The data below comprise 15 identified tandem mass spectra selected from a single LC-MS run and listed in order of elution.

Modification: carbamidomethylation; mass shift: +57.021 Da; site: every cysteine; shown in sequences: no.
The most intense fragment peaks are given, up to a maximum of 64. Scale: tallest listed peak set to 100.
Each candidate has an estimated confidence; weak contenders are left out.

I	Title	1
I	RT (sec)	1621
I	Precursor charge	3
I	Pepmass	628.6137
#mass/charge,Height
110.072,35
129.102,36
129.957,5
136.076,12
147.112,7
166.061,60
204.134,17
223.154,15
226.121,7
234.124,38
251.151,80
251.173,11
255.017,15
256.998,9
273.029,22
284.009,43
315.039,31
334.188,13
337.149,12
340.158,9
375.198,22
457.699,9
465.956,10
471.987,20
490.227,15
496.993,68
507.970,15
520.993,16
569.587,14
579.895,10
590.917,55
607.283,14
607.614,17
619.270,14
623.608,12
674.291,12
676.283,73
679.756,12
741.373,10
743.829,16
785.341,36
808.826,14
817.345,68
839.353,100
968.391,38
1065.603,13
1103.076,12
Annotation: 147.112 (y1 +K); 204.134 (y2 +G); 375.198 (y4 +GN); 490.227 (y5 +D); 619.270 (y6 +E); 676.283 (y7 +G); 839.353 (y8 +Y); 968.391 (y9 +E); 743.829 (y13^2); 817.345 (y14^2 +M(+15.99)); 590.917 (y15^3 +H); 251.151 (b2 +IH); 674.291 (b5 +M(+15.99)FE); 129.102 (y1-H2O); 785.341 (y14-CH4SO^2); 808.826 (y14-NH3^2); 334.188 (b3-CH4SO); 223.154 (a2); 607.283 (prec-CH4SO^3); 110.072 (immonium H); 136.076 (immonium Y); 607.614 (prec-CH4SO^3 M+1)
Possible peptides:
1. IHM(+15.99)FENKEYGEDGNGK | almost certain

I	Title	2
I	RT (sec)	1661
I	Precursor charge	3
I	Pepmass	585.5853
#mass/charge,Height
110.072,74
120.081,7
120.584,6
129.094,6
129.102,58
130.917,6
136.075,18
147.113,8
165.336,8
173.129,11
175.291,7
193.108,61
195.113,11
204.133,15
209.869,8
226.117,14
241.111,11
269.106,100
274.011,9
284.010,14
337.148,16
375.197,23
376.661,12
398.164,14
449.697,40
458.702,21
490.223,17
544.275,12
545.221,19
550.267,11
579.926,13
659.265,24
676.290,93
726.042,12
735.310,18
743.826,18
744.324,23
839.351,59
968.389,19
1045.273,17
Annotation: 147.113 (y1 +K); 204.133 (y2 +G); 375.197 (y4 +GN); 490.223 (y5 +D); 676.290 (y7 +GE); 839.351 (y8 +Y); 968.389 (y9 +E); 743.826 (y13^2); 269.106 (b2 +HM); 545.221 (b4 +FE); 659.265 (b5 +N); 458.702 (b7^2 +KE); 129.102 (y1-H2O); 735.310 (y13-NH3^2); 398.164 (b3-H2O); 449.697 (b7-H2O^2); 241.111 (a2); 110.072 (immonium H); 120.081 (immonium F); 136.075 (immonium Y); 744.324 (y13^2 M+1)
Possible peptides:
1. HMFENKEYGEDGNGK | almost certain

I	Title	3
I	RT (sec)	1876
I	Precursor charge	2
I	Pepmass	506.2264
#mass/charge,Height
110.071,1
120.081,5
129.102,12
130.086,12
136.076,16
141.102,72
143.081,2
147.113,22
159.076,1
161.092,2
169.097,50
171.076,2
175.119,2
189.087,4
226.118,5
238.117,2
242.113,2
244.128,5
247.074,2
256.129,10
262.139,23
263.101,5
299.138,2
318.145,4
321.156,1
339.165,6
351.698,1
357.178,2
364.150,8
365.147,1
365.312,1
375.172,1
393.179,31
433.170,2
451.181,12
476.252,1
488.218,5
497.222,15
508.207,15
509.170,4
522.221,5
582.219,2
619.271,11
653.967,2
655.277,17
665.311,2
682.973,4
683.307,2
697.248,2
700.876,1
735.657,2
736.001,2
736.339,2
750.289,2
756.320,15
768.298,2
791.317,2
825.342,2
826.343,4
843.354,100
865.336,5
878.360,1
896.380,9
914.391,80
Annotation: 147.113 (y1 +K); 262.139 (y2 +D); 393.179 (y3 +M); 508.207 (y4 +D); 655.277 (y5 +F); 756.320 (y6 +T); 843.354 (y7 +S); 914.391 (y8 +A); 169.097 (b2 +PA); 256.129 (b3 +S); 357.178 (b4 +T); 619.271 (b6 +FD); 865.336 (b8 +MD); 129.102 (y1-H2O); 130.086 (y1-NH3); 244.128 (y2-H2O); 375.172 (y3-H2O); 825.342 (y7-H2O); 896.380 (y8-H2O); 238.117 (b3-H2O); 339.165 (b4-H2O); 141.102 (a2); 497.222 (prec-H2O^2); 159.076 (internal AS); 161.092 (internal ST-CO); 171.076 (internal ST-H2O); 189.087 (internal ST); 247.074 (internal DM); 263.101 (internal FD); 364.150 (internal TFD); 451.181 (internal STFD); 509.170 (internal FDMD); 120.081 (immonium F)
Possible peptides:
1. PASTFDMDK | almost certain

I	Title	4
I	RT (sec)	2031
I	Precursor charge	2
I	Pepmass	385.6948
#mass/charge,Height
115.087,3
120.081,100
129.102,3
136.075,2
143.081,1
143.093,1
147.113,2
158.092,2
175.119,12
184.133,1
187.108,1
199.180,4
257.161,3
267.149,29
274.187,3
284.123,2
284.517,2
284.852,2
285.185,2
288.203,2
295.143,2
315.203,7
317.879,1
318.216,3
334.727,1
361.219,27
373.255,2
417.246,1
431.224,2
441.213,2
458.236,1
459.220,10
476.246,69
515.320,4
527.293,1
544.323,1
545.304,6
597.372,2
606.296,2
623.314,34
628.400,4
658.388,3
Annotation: 175.119 (y1 +R); 274.187 (y2 +V); 361.219 (y3 +S); 476.246 (y4 +N(+0.98)); 623.314 (y5 +F); 295.143 (b2 +FF); 158.092 (y1-NH3); 257.161 (y2-NH3); 458.236 (y4-H2O); 459.220 (y4-NH3); 267.149 (a2); 187.108 (internal SV); 120.081 (immonium F)
Possible peptides:
1. FFN(+0.98)SVR | almost certain

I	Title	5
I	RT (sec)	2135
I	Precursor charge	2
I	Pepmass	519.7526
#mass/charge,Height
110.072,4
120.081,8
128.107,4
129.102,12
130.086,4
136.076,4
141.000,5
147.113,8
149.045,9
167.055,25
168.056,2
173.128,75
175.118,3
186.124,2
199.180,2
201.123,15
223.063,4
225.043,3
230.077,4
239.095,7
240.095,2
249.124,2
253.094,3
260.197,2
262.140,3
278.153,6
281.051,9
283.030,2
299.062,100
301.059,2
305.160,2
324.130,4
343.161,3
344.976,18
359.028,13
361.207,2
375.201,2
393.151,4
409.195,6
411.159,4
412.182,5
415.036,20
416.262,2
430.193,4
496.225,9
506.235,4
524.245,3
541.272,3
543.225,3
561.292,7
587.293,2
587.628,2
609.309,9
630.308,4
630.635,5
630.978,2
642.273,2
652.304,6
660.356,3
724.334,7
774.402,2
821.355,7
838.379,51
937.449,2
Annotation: 147.113 (y1 +K); 278.153 (y2 +M); 409.195 (y3 +M); 496.225 (y4 +S); 609.309 (y5 +L); 305.160 (y5^2); 724.334 (y6 +D); 838.379 (y7 +N); 937.449 (y8 +V); 201.123 (b2 +TV); 430.193 (b4 +ND); 630.308 (b6 +LS); 129.102 (y1-H2O); 130.086 (y1-NH3); 821.355 (y7-NH3); 412.182 (b4-H2O); 173.128 (a2); 343.161 (internal NDL)
Possible peptides:
1. TVNDLSMMK | almost certain

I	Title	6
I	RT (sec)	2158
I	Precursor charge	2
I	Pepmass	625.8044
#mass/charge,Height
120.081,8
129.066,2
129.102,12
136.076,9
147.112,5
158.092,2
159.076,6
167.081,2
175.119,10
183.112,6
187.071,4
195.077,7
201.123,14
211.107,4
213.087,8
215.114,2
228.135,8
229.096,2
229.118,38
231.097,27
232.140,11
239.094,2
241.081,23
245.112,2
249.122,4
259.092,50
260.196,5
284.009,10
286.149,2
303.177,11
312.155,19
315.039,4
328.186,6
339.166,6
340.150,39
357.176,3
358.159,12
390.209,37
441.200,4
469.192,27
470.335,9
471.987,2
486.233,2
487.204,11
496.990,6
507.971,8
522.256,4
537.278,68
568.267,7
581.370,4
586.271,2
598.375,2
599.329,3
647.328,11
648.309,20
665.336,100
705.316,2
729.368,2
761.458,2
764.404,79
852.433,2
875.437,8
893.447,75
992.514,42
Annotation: 175.119 (y1 +R); 232.140 (y2 +G); 303.177 (y3 +A); 390.209 (y4 +S); 537.278 (y5 +F); 665.336 (y6 +Q); 764.404 (y7 +V); 893.447 (y8 +E); 992.514 (y9 +V); 259.092 (b2 +EE); 358.159 (b3 +V); 487.204 (b4 +E); 586.271 (b5 +V); 158.092 (y1-NH3); 215.114 (y2-NH3); 286.149 (y3-NH3); 647.328 (y6-H2O); 648.309 (y6-NH3); 875.437 (y8-H2O); 241.081 (b2-H2O); 340.150 (b3-H2O); 469.192 (b4-H2O); 568.267 (b5-H2O); 231.097 (a2); 129.066 (internal AG); 159.076 (internal SA); 201.123 (internal EV-CO); 211.107 (internal EV-H2O); 228.135 (internal VQ); 229.118 (internal EV); 328.186 (internal VEV); 339.166 (internal EVQ-H2O); 357.176 (internal EVQ); 120.081 (immonium F)
Possible peptides:
1. EEVEVQFSAGR | almost certain

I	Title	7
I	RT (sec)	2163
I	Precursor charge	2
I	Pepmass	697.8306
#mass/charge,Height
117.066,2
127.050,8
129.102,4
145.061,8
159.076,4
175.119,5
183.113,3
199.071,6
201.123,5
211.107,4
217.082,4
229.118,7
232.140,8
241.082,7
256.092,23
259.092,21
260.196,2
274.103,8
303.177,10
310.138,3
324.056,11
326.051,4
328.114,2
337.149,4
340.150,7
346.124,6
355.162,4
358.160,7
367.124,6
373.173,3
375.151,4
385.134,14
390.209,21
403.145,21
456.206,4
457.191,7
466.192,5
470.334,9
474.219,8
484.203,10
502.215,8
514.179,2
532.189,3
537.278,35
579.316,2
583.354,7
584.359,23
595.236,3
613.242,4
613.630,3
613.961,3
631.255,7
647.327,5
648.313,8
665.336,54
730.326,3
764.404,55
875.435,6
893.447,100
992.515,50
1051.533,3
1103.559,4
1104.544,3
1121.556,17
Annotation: 175.119 (y1 +R); 232.140 (y2 +G); 303.177 (y3 +A); 390.209 (y4 +S); 537.278 (y5 +F); 665.336 (y6 +Q); 764.404 (y7 +V); 893.447 (y8 +E); 992.515 (y9 +V); 1121.556 (y10 +E); 145.061 (b2 +GS); 274.103 (b3 +E); 403.145 (b4 +E); 502.215 (b5 +V); 631.255 (b6 +E); 730.326 (b7 +V); 647.327 (y6-H2O); 648.313 (y6-NH3); 875.435 (y8-H2O); 127.050 (b2-H2O); 256.092 (b3-H2O); 385.134 (b4-H2O); 484.203 (b5-H2O); 613.242 (b6-H2O); 117.066 (a2); 375.151 (a4); 474.219 (a5); 159.076 (internal SA); 199.071 (internal SE-H2O); 201.123 (internal EV-CO); 211.107 (internal EV-H2O); 217.082 (internal SE); 229.118 (internal EV); 241.082 (internal EE-H2O); 259.092 (internal EE); 328.114 (internal SEE-H2O); 340.150 (internal EEV-H2O); 346.124 (internal SEE); 358.160 (internal EEV)
Possible peptides:
1. GSEEVEVQFSAGR | almost certain

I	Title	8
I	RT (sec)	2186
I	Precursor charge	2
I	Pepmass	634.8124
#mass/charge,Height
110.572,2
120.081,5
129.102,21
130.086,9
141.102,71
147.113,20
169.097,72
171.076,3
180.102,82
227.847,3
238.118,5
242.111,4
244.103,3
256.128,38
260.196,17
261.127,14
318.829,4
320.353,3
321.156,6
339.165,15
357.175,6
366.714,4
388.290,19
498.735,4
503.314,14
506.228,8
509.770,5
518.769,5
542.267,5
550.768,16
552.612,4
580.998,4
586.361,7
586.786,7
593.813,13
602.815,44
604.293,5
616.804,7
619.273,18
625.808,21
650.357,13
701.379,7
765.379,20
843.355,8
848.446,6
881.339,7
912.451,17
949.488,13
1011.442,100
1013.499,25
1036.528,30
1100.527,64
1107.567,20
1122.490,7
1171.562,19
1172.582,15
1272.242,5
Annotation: 147.113 (y1 +K); 260.196 (y2 +L); 388.290 (y3 +K); 503.314 (y4 +D); 650.357 (y5 +M(+15.99)); 765.379 (y6 +D); 912.451 (y7 +F); 1013.499 (y8 +T); 1100.527 (y9 +S); 550.768 (y9^2); 1171.562 (y10 +A); 169.097 (b2 +PA); 256.128 (b3 +S); 357.175 (b4 +T); 619.273 (b6 +FD); 881.339 (b8 +M(+15.99)D); 129.102 (y1-H2O); 130.086 (y1-NH3); 701.379 (y6-CH4SO); 848.446 (y7-CH4SO); 498.735 (y8-NH3^2); 1036.528 (y9-CH4SO); 518.769 (y9-CH4SO^2); 1107.567 (y10-CH4SO); 238.118 (b3-H2O); 339.165 (b4-H2O); 141.102 (a2); 602.815 (prec-CH4SO^2); 625.808 (prec-H2O^2); 120.081 (immonium F)
Possible peptides:
1. PASTFDM(+15.99)DKLK | almost certain

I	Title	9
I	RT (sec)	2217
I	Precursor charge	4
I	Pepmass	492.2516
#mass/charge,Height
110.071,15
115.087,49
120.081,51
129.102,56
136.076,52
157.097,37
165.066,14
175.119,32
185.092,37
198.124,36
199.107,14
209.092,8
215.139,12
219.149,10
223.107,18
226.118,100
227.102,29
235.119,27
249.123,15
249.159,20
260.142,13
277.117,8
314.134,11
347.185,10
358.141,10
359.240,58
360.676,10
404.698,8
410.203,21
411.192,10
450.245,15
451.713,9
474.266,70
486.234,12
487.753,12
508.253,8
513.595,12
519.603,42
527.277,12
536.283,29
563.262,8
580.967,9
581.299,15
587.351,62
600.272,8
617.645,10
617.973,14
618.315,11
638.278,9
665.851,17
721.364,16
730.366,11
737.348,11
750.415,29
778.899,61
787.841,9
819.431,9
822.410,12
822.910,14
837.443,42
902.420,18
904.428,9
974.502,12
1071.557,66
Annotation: 175.119 (y1 +R); 359.240 (y3 +AI); 474.266 (y4 +D); 587.351 (y5 +L); 750.415 (y6 +Y); 837.443 (y7 +S); 974.502 (y8 +H); 487.753 (y8^2); 1071.557 (y9 +P); 536.283 (y9^2); 665.851 (y11^2 +MK); 730.366 (y12^2 +E); 778.899 (y13^2 +P); 519.603 (y13^3); 822.410 (y14^2 +S); 580.967 (y15^3 +P); 226.118 (b2 +PQ); 410.203 (b4 +PS); 819.431 (y7-H2O); 527.277 (y9-H2O^2); 721.364 (y12-H2O^2); 209.092 (b2-NH3); 600.272 (b11-NH3^2); 198.124 (a2); 157.097 (internal PS-CO); 185.092 (internal PS); 199.107 (internal PE-CO); 227.102 (internal PE); 235.119 (internal PH); 260.142 (internal MK); 314.134 (internal SPE); 358.141 (internal PEM); 450.245 (internal KPHS); 486.234 (internal PEMK); 110.071 (immonium H); 136.076 (immonium Y); 581.299 (y15^3 M+1); 822.910 (y14^2 M+1)
Possible peptides:
1. PQPSPEMKPHSYLDAIR | almost certain

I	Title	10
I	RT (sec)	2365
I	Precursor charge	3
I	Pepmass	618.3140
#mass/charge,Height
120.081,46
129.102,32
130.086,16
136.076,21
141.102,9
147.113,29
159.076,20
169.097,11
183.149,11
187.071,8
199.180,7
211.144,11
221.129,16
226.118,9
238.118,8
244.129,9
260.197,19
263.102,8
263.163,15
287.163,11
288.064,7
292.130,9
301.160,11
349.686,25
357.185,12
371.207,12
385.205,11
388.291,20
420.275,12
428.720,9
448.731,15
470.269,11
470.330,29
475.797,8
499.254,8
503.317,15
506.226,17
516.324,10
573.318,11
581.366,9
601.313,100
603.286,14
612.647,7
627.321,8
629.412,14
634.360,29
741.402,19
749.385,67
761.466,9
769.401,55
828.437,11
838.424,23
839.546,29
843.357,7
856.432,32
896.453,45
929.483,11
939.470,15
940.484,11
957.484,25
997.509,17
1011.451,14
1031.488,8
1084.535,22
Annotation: 147.113 (y1 +K); 260.197 (y2 +L); 388.291 (y3 +K); 503.317 (y4 +D); 634.360 (y5 +M); 749.385 (y6 +D); 896.453 (y7 +F); 448.731 (y7^2); 997.509 (y8 +T); 499.254 (y8^2); 1084.535 (y9 +S); 357.185 (b4); 470.269 (b5 +I); 601.313 (b6 +M); 301.160 (b6^2); 349.686 (b7^2 +P); 769.401 (b8 +A); 385.205 (b8^2); 856.432 (b9 +S); 428.720 (b9^2); 957.484 (b10 +T); 129.102 (y1-H2O); 130.086 (y1-NH3); 838.424 (b9-H2O); 939.470 (b10-H2O); 573.318 (a6); 741.402 (a8); 828.437 (a9); 929.483 (a10); 141.102 (internal PA-CO); 159.076 (internal AS); 169.097 (internal PA); 244.129 (internal DK); 263.102 (internal FD); 120.081 (immonium F)
Possible peptides:
1. GNGKIMPASTFDMDKLK | almost certain

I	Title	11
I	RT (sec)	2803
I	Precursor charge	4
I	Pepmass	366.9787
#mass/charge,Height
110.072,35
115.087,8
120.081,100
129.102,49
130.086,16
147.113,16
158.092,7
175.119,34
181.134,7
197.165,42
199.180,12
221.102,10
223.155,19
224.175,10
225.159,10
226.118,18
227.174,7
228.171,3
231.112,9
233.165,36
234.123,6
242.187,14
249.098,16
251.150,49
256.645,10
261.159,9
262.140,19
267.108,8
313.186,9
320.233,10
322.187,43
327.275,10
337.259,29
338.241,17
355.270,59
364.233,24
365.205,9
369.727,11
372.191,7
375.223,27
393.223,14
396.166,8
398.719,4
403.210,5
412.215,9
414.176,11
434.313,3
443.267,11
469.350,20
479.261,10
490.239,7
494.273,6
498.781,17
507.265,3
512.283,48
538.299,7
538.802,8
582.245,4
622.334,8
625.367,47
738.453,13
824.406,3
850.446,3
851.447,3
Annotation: 147.113 (y1 +K); 262.140 (y2 +D); 375.223 (y3 +L); 512.283 (y4 +H); 256.645 (y4^2); 625.367 (y5 +L); 313.186 (y5^2); 738.453 (y6 +L); 369.727 (y6^2); 443.267 (y7^2 +F); 242.187 (b2 +KL); 355.270 (b3 +L); 364.233 (b6^2 +PQF); 129.102 (y1-H2O); 130.086 (y1-NH3); 494.273 (y4-H2O); 498.781 (y8-NH3^2); 224.175 (b2-H2O); 225.159 (b2-NH3); 337.259 (b3-H2O); 338.241 (b3-NH3); 434.313 (b4-H2O); 327.275 (a3); 199.180 (internal LL-CO); 223.155 (internal LH-CO); 226.118 (internal PQ); 227.174 (internal LL); 233.165 (internal FL-CO); 251.150 (internal LH); 261.159 (internal FL); 479.261 (internal LHLD); 110.072 (immonium H); 120.081 (immonium F)
Possible peptides:
1. KLLPQFLLHLDK | almost certain

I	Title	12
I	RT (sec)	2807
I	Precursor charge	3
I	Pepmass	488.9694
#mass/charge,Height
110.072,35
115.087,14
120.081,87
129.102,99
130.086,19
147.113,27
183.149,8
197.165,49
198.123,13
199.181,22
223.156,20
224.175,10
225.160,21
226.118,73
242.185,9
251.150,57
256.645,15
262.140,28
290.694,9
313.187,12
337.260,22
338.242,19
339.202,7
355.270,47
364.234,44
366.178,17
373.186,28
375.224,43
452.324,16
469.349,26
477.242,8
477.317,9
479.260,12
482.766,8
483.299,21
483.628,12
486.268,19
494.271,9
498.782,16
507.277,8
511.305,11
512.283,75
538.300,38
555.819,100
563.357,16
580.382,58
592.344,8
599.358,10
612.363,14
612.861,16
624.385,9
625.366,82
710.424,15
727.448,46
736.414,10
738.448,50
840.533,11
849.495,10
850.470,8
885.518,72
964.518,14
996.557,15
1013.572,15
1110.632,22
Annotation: 147.113 (y1 +K); 262.140 (y2 +D); 375.224 (y3 +L); 512.283 (y4 +H); 256.645 (y4^2); 625.366 (y5 +L); 313.187 (y5^2); 738.448 (y6 +L); 885.518 (y7 +F); 1013.572 (y8 +Q); 1110.632 (y9 +P); 555.819 (y9^2); 612.363 (y10^2 +L); 242.185 (b2 +KL); 355.270 (b3 +L); 452.324 (b4 +P); 580.382 (b5 +Q); 290.694 (b5^2); 727.448 (b6 +F); 840.533 (b7 +L); 477.317 (b8^2 +L); 129.102 (y1-H2O); 130.086 (y1-NH3); 494.271 (y4-H2O); 996.557 (y8-NH3); 498.782 (y8-NH3^2); 224.175 (b2-H2O); 225.160 (b2-NH3); 337.260 (b3-H2O); 338.242 (b3-NH3); 563.357 (b5-NH3); 710.424 (b6-NH3); 198.123 (internal PQ-CO); 223.156 (internal LH-CO); 226.118 (internal PQ); 251.150 (internal LH); 339.202 (internal LPQ); 364.234 (internal LLH); 366.178 (internal HLD); 373.186 (internal PQF); 479.260 (internal LHLD); 486.268 (internal LPQF); 511.305 (internal FLLH); 599.358 (internal PQFLL); 736.414 (internal PQFLLH); 110.072 (immonium H); 120.081 (immonium F); 612.861 (y10^2 M+1)
Possible peptides:
1. KLLPQFLLHLDK | almost certain

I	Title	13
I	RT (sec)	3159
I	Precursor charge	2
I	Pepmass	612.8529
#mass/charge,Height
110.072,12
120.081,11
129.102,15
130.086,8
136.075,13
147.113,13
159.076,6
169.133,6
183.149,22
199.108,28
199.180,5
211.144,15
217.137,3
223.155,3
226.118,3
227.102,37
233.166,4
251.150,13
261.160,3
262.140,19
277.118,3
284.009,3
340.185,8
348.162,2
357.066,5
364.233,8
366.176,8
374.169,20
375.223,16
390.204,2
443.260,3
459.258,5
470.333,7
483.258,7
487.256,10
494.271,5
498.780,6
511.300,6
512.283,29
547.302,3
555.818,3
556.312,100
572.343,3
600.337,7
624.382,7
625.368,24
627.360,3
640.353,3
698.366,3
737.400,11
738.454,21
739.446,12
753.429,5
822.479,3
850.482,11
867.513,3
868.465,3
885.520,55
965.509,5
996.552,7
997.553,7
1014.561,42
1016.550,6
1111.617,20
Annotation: 147.113 (y1 +K); 262.140 (y2 +D); 375.223 (y3 +L); 512.283 (y4 +H); 625.368 (y5 +L); 738.454 (y6 +L); 885.520 (y7 +F); 443.260 (y7^2); 1014.561 (y8 +Q(+0.98)); 1111.617 (y9 +P); 556.312 (y9^2); 211.144 (b2 +LP); 340.185 (b3 +Q(+0.98)); 487.256 (b4 +F); 600.337 (b5 +L); 850.482 (b7 +LH); 129.102 (y1-H2O); 130.086 (y1-NH3); 494.271 (y4-H2O); 867.513 (y7-H2O); 996.552 (y8-H2O); 498.780 (y8-H2O^2); 547.302 (y9-H2O^2); 183.149 (a2); 459.258 (a4); 572.343 (a5); 199.108 (internal PQ(+0.98)-CO); 223.155 (internal LH-CO); 227.102 (internal PQ(+0.98)); 233.166 (internal FL-CO); 251.150 (internal LH); 261.160 (internal FL); 277.118 (internal Q(+0.98)F); 364.233 (internal LLH); 366.176 (internal HLD); 374.169 (internal PQ(+0.98)F); 390.204 (internal Q(+0.98)FL); 511.300 (internal FLLH); 737.400 (internal PQ(+0.98)FLLH); 110.072 (immonium H); 120.081 (immonium F); 997.553 (y8-H2O M+1)
Possible peptides:
1. LPQ(+0.98)FLLHLDK | almost certain

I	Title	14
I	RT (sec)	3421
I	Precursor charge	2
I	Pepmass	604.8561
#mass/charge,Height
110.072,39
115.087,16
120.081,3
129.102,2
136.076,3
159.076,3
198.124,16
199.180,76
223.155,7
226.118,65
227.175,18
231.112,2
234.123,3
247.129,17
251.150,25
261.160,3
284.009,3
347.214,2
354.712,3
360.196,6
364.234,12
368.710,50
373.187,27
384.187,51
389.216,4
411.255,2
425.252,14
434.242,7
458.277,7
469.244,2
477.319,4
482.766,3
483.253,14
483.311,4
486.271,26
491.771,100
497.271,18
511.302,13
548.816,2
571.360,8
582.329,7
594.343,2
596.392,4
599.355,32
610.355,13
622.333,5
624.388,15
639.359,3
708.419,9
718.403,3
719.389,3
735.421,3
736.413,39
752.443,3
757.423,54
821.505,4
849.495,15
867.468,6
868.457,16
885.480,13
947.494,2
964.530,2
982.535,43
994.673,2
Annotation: 247.129 (y2 +LD); 384.187 (y3 +H); 497.271 (y4 +L); 610.355 (y5 +L); 757.423 (y6 +F); 885.480 (y7 +Q); 982.535 (y8 +P); 491.771 (y8^2); 227.175 (b2 +LL); 599.355 (b5 +PQF); 867.468 (y7-H2O); 868.457 (y7-NH3); 434.242 (y7-H2O^2); 964.530 (y8-H2O); 482.766 (y8-H2O^2); 483.253 (y8-NH3^2); 582.329 (b5-NH3); 199.180 (a2); 571.360 (a5); 198.124 (internal PQ-CO); 223.155 (internal LH-CO); 226.118 (internal PQ); 251.150 (internal LH); 261.160 (internal FL); 364.234 (internal LLH); 373.187 (internal PQF); 389.216 (internal QFL); 477.319 (internal LLHL); 486.271 (internal LPQF); 511.302 (internal FLLH); 736.413 (internal PQFLLH); 110.072 (immonium H); 120.081 (immonium F)
Possible peptides:
1. LLPQFLLHLD | almost certain

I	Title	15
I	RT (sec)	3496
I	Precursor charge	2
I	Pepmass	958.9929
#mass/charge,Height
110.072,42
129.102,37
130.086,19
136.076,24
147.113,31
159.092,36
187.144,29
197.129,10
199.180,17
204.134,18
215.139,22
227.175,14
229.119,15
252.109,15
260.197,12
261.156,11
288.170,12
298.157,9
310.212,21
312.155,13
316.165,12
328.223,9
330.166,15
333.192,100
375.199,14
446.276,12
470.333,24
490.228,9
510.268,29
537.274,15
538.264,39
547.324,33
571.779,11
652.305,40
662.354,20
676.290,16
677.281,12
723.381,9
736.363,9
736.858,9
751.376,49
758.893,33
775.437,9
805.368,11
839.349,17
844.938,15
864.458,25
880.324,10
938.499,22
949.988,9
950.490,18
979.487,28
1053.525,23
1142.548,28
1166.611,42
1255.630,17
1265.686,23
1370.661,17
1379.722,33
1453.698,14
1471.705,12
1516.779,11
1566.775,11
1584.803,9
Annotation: 147.113 (y1 +K); 333.192 (y2 +W); 446.276 (y3 +I); 547.324 (y4 +T); 662.354 (y5 +D); 775.437 (y6 +I); 938.499 (y7 +Y); 1053.525 (y8 +D); 1166.611 (y9 +I); 1265.686 (y10 +V); 1379.722 (y11 +N); 1516.779 (y12 +H); 758.893 (y12^2); 844.938 (y14^2 +TA); 229.119 (b2 +ID); 330.166 (b3 +T); 538.264 (b5 +AH); 652.305 (b6 +N); 751.376 (b7 +V); 864.458 (b8 +I); 979.487 (b9 +D); 1142.548 (b10 +Y); 571.779 (b10^2); 1255.630 (b11 +I); 1370.661 (b12 +D); 1471.705 (b13 +T); 736.363 (b13^2); 1584.803 (b14 +I); 129.102 (y1-H2O); 130.086 (y1-NH3); 316.165 (y2-NH3); 312.155 (b3-H2O); 1453.698 (b13-H2O); 1566.775 (b14-H2O); 510.268 (a5); 723.381 (a7); 949.988 (prec-H2O^2); 187.144 (internal TI-CO); 197.129 (internal TI-H2O); 215.139 (internal TI); 252.109 (internal HN); 110.072 (immonium H); 136.076 (immonium Y); 159.092 (immonium W); 736.858 (b13^2 M+1); 950.490 (prec-H2O^2 M+1)
Possible peptides:
1. IDTAHNVIDYIDTIWK | almost certain

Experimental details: Sampled organism(s): Homo sapiens. Fragment ions were generated by HCD.